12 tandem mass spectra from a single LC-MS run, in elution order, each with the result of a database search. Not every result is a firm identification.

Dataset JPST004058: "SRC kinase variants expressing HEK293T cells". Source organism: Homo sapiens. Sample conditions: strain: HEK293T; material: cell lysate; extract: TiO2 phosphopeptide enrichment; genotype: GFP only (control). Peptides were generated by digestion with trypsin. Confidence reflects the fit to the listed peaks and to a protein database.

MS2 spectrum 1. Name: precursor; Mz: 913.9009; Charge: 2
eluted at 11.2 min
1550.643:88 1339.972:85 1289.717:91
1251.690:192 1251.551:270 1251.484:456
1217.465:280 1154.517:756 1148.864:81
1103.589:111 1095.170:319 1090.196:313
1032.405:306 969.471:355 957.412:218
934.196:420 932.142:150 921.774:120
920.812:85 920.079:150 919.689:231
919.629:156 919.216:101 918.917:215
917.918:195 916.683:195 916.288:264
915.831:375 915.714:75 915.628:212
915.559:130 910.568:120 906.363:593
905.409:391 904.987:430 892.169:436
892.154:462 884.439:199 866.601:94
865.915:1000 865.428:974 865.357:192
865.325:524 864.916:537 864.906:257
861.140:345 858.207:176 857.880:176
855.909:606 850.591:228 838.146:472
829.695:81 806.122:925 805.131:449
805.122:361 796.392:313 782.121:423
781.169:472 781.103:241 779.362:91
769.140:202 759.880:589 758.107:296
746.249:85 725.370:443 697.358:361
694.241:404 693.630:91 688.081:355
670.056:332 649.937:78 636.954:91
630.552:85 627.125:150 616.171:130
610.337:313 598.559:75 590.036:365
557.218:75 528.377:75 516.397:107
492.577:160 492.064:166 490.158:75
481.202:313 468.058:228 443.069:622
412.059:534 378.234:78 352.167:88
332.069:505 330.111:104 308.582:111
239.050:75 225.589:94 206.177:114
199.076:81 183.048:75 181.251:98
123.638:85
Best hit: VQRPEDAS[Phospho]GGSSPSGTSK [50%] / VQRPEDASGGSSPSGTS[Phospho]K [20%] / VQRPEDASGGS[Phospho]SPSGTSK [10%] / VQRPEDASGGSS[Phospho]PSGTSK [5%]
Protein: Ena/VASP-like protein (EVL, Q9UI08); Location: 235-252
Identified fragments for the leading candidate: b5 = 610.337, a6 = 697.358, b6 = 725.370, b7-NH3 = 779.362, b7 = 796.392, p-H3PO4^2 = 864.906, b8-H3PO4 = 865.428, y13 = 1217.465, b12 = 1251.484

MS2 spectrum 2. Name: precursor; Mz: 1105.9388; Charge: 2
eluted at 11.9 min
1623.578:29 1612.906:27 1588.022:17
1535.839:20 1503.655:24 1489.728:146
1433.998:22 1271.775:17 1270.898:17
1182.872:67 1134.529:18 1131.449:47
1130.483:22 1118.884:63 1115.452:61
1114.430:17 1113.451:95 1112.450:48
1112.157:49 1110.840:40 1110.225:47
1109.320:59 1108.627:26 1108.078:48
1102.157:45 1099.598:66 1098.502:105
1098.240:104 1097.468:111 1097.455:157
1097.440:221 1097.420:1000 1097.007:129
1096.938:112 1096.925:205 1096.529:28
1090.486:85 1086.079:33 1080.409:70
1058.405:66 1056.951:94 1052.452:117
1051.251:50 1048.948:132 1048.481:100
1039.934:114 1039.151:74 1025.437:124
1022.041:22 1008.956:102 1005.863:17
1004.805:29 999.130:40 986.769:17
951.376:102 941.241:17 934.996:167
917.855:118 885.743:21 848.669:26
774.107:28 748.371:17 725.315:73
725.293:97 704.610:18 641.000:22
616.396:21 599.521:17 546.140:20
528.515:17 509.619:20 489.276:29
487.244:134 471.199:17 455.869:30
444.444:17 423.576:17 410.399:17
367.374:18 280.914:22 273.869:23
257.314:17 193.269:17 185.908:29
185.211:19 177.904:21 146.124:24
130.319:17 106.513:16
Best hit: QEDTENHPKT[Phospho]PES[Phospho]APENK [50%] / QEDT[Phospho]ENHPKTPES[Phospho]APENK [10%]
Identified fragments for the leading candidate: y4 = 487.244, y6 = 725.293, b8 = 951.376, p-H3PO4^2 = 1056.951, p-H2O^2 = 1096.925, p-NH3^2 = 1097.420

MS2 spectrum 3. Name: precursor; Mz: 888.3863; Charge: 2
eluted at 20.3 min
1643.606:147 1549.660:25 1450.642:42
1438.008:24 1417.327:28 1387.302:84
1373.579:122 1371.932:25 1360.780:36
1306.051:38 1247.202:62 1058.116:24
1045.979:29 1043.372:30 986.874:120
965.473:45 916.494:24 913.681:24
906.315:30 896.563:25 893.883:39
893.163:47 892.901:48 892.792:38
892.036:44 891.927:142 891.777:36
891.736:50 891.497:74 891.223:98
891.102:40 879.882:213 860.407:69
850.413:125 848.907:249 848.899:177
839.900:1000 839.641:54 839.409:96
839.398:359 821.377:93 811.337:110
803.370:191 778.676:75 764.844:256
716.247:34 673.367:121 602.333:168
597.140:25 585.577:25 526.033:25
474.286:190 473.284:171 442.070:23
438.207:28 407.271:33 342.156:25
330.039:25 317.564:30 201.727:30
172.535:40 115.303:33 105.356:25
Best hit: TQRS[Phospho]EEYEAEGQLR [60%] / T[Phospho]QRSEEYEAEGQLR [30%]
Protein: Ninein (NIN, Q8N4C6); Location: 149-162
Identified fragments for the leading candidate: y4 = 473.284, y5 = 602.333, y6 = 673.367, p-H3PO4^2 = 839.398, p-NH3^2 = 879.882, y8 = 965.473

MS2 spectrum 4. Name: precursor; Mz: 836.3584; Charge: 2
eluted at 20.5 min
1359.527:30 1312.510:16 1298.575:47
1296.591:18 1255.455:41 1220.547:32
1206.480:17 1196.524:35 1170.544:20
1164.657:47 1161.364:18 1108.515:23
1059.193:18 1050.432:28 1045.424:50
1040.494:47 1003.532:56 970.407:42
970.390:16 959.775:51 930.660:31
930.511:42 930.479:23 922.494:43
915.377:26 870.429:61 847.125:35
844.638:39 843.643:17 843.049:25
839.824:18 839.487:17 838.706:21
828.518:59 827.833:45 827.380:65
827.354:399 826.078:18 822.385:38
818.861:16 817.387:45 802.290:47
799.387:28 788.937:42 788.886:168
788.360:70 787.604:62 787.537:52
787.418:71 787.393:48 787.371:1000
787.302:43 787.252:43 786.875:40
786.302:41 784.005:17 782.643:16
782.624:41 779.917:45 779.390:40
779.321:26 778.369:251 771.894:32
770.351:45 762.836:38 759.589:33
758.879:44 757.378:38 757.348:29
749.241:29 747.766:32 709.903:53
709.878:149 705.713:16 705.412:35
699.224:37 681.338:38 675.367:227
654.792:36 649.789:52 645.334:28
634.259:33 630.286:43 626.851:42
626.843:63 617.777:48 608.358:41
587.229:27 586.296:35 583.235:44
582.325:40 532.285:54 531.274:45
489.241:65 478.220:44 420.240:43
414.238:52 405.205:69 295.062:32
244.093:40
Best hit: ENRDIEIS[Phospho]TEEEK [70%] / ENRDIEIST[Phospho]EEEK [30%]
Protein: La-related protein 7 (LARP7, Q4G0J3); Location: 330-342
Identified fragments for the leading candidate: b2 = 244.093, y3 = 405.205, b10^2 = 634.259, b11-H3PO4^2 = 649.789, b6 = 757.348, y12-H2O^2 = 762.836, p-H3PO4^2 = 787.371, y6 = 802.290, y7-H3PO4 = 817.387, p-H2O^2 = 827.354, p-NH3^2 = 827.833, b7 = 870.429, y7 = 915.377, b9-H3PO4 = 1040.494, b11-H3PO4 = 1298.575

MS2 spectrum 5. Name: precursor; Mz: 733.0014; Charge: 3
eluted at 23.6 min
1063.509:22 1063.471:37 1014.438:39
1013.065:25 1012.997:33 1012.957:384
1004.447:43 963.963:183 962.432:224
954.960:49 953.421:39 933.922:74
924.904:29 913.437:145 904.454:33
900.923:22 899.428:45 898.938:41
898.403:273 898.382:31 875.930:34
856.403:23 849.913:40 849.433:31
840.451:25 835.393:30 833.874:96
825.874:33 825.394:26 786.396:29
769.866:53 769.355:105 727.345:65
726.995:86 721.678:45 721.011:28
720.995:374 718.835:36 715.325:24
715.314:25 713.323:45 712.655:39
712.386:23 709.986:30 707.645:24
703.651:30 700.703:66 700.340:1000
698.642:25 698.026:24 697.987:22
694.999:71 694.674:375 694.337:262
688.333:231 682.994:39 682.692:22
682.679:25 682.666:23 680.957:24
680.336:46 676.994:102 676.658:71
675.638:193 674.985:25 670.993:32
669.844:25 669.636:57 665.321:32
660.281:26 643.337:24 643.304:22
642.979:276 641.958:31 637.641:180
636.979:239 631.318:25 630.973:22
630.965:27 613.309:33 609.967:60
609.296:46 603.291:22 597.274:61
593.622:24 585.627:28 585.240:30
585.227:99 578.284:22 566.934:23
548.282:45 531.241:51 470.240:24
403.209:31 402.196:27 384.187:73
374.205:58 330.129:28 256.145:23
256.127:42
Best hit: ATTGAEETLMHDQVKPSSS[Phospho]K [35%] / ATTGAEETLMHDQVKPSS[Phospho]SK [30%] / ATTGAEETLMHDQVKPS[Phospho]SSK [30%]
Protein: Dual E2 ubiquitin-conjugating enzyme/E3 ubiquitin-protein ligase BIRC6 (BIRC6, Q9NR09); Location: 4830-4849
Identified fragments for the leading candidate: b3-H2O = 256.127, int(AEE) = 330.129, a5 = 374.205, b5-H2O = 384.187, b5 = 402.196, b6 = 531.241, y5 = 585.227, y11-H3PO4^2 = 613.309, y17^3 = 641.958, b7 = 660.281, y12-H3PO4^2 = 669.844, y18^3 = 675.638, p-H3PO4^3 = 700.340, y6 = 713.323, y12^2 = 718.835, p-H2O^3 = 726.995, y13^2 = 769.355, y14^2 = 833.874, b9-H2O = 856.403, y15^2 = 898.403, b17^2 = 898.938, y17-H3PO4^2 = 913.437, y16-H2O^2 = 924.904, y16^2 = 933.922, y17-H2O^2 = 953.421, y17^2 = 962.432, y18-H3PO4^2 = 963.963, y18-NH3^2 = 1004.447, y18^2 = 1012.957, y19^2 = 1063.471

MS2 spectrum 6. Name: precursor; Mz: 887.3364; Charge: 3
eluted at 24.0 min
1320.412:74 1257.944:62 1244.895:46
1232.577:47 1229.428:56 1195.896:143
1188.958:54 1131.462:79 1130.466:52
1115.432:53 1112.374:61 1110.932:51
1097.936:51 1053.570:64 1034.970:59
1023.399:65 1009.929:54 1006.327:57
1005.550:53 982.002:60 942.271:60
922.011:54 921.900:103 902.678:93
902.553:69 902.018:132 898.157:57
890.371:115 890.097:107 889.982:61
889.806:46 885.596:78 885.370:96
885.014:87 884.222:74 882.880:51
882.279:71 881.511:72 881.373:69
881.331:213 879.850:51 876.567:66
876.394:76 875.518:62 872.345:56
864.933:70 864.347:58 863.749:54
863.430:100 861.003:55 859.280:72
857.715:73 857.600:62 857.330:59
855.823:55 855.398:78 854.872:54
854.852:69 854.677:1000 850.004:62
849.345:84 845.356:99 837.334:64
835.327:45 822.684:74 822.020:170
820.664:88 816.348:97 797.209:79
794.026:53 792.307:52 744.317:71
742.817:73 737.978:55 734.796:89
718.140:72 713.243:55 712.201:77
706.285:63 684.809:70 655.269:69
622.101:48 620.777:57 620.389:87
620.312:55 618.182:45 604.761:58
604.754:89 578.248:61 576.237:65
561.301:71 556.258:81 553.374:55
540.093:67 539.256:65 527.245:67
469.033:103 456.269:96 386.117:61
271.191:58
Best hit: RLPALS[Phospho]HS[Phospho]EGEEDEDEEEDEGK [90%]
Matched intensity: 26%; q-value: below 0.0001; Protein: Peregrin (BRPF1, P55201); Location: 455-476
Identified fragments: b9-H3PO4^2 = 527.245, b9^2 = 576.237, b10^2 = 604.754, b6-H3PO4 = 620.389, b12-H3PO4^2 = 684.809, y6 = 706.285, y7 = 835.327, p-H3PO4^3 = 854.677, b14^2 = 855.823, b15-H3PO4^2 = 864.347, p-H2O^3 = 881.331, y17-H3PO4^2 = 1006.327, b19-H3PO4^2 = 1115.432, y20^2 = 1195.896

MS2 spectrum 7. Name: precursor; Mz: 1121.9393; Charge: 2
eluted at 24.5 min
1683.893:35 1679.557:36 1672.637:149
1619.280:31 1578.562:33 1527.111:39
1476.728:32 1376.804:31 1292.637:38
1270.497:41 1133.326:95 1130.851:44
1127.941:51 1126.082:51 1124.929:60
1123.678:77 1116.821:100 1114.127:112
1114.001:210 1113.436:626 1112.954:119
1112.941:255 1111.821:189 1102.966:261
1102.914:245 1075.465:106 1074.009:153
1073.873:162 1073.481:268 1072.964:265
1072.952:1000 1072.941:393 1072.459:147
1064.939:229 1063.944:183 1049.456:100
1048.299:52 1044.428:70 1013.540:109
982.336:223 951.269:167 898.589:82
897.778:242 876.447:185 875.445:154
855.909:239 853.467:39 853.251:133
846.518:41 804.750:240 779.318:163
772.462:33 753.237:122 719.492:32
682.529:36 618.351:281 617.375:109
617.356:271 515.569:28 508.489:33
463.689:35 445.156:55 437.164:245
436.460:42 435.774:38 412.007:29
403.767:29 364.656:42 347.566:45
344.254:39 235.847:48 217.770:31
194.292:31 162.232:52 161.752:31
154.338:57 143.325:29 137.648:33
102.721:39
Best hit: FLET[Phospho]DS[Phospho]EEEQEEVNEKK [90%]
Matched intensity: 28%; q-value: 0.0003; Protein: Nucleolar protein 8 (NOL8, Q76FK4); Location: 885-901
Identified fragments: y5 = 617.356, y12^2 = 779.318, b6 = 853.251, y7 = 875.445, p-H3PO4^2 = 1072.952, p-H2O^2 = 1112.941, p-NH3^2 = 1113.436, y13 = 1672.637

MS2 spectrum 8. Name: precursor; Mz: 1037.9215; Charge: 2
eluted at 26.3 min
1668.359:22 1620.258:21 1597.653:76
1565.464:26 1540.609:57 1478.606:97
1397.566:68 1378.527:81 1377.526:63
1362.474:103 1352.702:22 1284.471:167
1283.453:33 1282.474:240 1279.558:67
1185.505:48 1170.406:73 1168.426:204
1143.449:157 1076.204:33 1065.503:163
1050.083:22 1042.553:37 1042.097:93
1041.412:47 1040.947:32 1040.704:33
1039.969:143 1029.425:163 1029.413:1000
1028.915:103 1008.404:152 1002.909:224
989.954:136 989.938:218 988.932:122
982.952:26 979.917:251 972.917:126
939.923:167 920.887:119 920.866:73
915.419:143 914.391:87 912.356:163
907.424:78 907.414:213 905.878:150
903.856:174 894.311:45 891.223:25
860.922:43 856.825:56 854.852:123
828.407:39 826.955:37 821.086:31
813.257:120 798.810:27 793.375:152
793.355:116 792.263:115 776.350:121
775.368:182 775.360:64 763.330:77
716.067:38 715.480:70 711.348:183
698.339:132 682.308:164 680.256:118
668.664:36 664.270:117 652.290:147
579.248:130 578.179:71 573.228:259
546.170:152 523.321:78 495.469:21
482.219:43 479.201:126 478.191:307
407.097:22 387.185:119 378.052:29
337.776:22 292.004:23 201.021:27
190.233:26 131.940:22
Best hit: AYQDTTLNSSSEY[Phospho]C[Carbamidomethyl]VEK [45%] / AYQDTTLNSS[Phospho]SEYC[Carbamidomethyl]VEK [30%] / AYQDTTLNS[Phospho]SSEYC[Carbamidomethyl]VEK [15%]
Protein: Putative pre-mRNA-splicing factor ATP-dependent RNA helicase DHX32 (DHX32, Q7L7V1); Location: 553-569
Identified fragments for the leading candidate: b4 = 478.191, b5 = 579.248, b7-H2O = 775.360, b7-NH3 = 776.350, b7 = 793.375, y14^2 = 856.825, b8 = 907.414, y15-NH3^2 = 912.356, y15^2 = 920.866, p-H3PO4^2 = 988.932, p-H2O^2 = 1028.915, p-NH3^2 = 1029.413, p-H2O^2+i = 1029.425, y9 = 1168.426, b12-H2O = 1279.558, y10 = 1282.474, y11-H2O = 1377.526, y11-NH3 = 1378.527, y12-H2O = 1478.606, b13 = 1540.609, y13 = 1597.653

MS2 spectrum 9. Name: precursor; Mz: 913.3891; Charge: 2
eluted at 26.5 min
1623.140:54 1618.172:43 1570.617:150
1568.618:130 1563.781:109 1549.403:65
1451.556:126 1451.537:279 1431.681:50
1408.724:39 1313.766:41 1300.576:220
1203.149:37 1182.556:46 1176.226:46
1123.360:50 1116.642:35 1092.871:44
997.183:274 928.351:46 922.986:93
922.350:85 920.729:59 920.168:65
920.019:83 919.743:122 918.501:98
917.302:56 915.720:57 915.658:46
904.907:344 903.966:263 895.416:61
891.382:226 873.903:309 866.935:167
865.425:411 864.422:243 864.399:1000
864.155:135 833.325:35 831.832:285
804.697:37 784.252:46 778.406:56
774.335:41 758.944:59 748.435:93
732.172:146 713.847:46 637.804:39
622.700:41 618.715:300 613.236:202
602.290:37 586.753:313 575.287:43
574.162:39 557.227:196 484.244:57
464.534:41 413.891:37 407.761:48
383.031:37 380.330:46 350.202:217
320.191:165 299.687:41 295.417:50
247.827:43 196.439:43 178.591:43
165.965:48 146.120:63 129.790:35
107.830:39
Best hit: T[Phospho]RTSSEASMDAAYLDK [25%] / TRTS[Phospho]SEASMDAAYLDK [20%] / TRT[Phospho]SSEASMDAAYLDK [5%]
Identified fragments for the leading candidate: b5 = 613.236, b15-NH3^2 = 831.832, p-H3PO4^2 = 864.399, y12 = 1300.576, b13 = 1451.556

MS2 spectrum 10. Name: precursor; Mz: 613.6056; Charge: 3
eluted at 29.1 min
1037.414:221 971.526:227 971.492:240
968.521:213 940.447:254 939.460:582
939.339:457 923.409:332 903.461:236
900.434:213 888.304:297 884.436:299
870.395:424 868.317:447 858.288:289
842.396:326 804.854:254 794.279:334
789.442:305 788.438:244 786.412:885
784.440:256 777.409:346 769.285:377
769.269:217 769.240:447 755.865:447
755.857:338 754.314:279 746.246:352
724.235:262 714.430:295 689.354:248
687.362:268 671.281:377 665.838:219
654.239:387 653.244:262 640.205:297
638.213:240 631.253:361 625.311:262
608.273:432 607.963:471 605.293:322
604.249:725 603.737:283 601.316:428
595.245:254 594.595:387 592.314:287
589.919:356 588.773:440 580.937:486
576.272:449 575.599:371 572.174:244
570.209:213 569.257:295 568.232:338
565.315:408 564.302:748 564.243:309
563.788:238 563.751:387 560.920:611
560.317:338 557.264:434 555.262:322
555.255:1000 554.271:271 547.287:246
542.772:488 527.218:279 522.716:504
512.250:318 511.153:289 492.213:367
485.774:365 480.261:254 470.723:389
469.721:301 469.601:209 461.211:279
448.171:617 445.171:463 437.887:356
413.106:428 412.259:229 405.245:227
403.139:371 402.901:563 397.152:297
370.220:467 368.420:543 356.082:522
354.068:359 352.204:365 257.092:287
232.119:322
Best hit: TES[Phospho]NQEVANPEHYIK [90%]
Matched intensity: 13%; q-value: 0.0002; Protein: Eukaryotic translation initiation factor 4E (EIF4E, P06730); Location: 22-36
Identified fragments: y4 = 560.317, p-H3PO4^3 = 580.937, b5 = 640.205, y5 = 689.354, y13-H3PO4^2 = 755.865, b6 = 769.240, y6 = 786.412, y13^2 = 804.854, b7 = 868.317, b8 = 939.339, y8 = 971.492

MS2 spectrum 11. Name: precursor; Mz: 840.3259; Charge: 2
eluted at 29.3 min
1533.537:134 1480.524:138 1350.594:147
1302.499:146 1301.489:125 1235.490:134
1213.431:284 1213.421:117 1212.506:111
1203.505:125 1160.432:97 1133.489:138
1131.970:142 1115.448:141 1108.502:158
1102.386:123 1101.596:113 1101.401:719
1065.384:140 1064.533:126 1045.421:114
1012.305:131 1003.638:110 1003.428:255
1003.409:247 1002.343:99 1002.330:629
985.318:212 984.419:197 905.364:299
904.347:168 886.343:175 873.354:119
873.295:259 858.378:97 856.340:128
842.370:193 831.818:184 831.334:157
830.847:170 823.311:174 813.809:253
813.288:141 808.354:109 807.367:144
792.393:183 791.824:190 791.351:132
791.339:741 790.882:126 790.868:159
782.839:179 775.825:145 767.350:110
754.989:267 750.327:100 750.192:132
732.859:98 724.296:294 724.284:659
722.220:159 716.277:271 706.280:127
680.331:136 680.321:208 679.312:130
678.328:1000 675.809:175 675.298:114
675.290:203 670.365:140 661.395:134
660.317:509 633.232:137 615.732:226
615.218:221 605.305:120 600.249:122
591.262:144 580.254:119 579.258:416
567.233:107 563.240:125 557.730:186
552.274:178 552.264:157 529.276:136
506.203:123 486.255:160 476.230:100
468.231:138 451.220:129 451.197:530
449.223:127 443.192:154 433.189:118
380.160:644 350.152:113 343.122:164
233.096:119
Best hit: TMFAQVES[Phospho]DDEEAK [99%]
Matched intensity: 42%; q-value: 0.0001; Protein: WD repeat-containing protein 70 (WDR70, Q9NW82); Location: 631-644
Identified fragments: b2 = 233.096, int(MFA) = 350.152, b3 = 380.160, b4-H2O = 433.189, b4 = 451.197, y4 = 476.230, b5 = 579.258, y5 = 591.262, b6-H2O = 660.317, y12-H3PO4^2 = 675.298, b6 = 678.328, y6 = 706.280, y12^2 = 724.284, p-H3PO4^2 = 791.339, b7 = 807.367, p-H2O^2 = 831.334, p-NH3^2 = 831.818, y7 = 873.295, y8-H3PO4 = 904.347, y8-NH3 = 985.318, y8 = 1002.330, y9-H3PO4 = 1003.428, y9 = 1101.401, b11-H3PO4 = 1235.490, b13 = 1533.537

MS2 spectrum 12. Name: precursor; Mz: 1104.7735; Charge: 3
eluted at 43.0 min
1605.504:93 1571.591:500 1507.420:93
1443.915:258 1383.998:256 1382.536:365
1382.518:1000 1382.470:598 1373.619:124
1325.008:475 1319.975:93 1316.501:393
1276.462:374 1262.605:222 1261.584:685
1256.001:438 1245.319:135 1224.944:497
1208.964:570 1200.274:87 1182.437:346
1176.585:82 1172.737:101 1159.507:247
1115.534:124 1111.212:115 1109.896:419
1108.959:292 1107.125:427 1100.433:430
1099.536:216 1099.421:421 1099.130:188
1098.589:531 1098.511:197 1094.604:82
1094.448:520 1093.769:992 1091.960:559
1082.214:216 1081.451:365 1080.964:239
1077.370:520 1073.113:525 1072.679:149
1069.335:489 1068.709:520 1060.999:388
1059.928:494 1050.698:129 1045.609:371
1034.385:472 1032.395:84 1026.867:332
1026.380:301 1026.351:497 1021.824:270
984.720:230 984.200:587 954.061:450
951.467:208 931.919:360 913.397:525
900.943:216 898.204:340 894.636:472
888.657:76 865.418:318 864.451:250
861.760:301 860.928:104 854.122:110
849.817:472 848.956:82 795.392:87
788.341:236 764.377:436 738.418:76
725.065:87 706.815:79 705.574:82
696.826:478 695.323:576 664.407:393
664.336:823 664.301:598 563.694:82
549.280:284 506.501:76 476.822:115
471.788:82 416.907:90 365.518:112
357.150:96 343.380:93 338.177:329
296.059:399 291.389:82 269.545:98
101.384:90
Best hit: S[Phospho]AVHY[Phospho]DEESGSEEETLQYFSTVDPNYR [25%] / S[Phospho]AVHYDEES[Phospho]GSEEETLQYFSTVDPNYR [25%] / S[Phospho]AVHYDEESGS[Phospho]EEETLQYFSTVDPNYR [20%] / S[Phospho]AVHYDEESGSEEET[Phospho]LQYFSTVDPNYR [15%]
Protein: Autophagy-related protein 2 homolog B (ATG2B, Q96BY7); Location: 1008-1034
Identified fragments for the leading candidate: y2 = 338.177, y4 = 549.280, y5 = 664.301, y11^2 = 695.323, y8 = 951.467, b17^2 = 1026.351, y9 = 1098.511, b20^2 = 1224.944, y10 = 1261.584, b22-NH3^2 = 1316.501, b22^2 = 1325.008, b23^2 = 1382.518